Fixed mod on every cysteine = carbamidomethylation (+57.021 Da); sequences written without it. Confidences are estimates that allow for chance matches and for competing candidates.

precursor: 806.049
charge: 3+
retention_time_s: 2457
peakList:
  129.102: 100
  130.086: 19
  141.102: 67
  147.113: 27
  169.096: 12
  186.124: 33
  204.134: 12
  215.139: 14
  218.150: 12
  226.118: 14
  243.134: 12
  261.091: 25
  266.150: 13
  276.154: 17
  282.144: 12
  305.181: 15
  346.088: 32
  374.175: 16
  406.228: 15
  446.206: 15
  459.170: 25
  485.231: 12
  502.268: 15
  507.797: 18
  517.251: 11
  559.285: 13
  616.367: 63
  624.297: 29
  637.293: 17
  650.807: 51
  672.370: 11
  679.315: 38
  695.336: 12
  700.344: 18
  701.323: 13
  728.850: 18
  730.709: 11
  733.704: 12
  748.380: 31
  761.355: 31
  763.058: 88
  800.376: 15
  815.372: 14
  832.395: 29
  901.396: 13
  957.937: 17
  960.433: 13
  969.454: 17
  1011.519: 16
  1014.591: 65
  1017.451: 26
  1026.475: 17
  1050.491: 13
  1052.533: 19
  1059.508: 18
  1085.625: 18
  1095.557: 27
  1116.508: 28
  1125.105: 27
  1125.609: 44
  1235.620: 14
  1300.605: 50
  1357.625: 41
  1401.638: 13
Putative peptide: no reliable match
Neutral mass: 2415.125 Da

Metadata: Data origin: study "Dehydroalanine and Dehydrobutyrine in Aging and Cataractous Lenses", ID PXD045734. The sample comes from Homo sapiens. Sample details: material: lens fiber cells; extract: urea-insoluble fraction; lens region: cortex. The enzyme used for digestion was trypsin. Spectra from Q Exactive, fragmentation method HCD.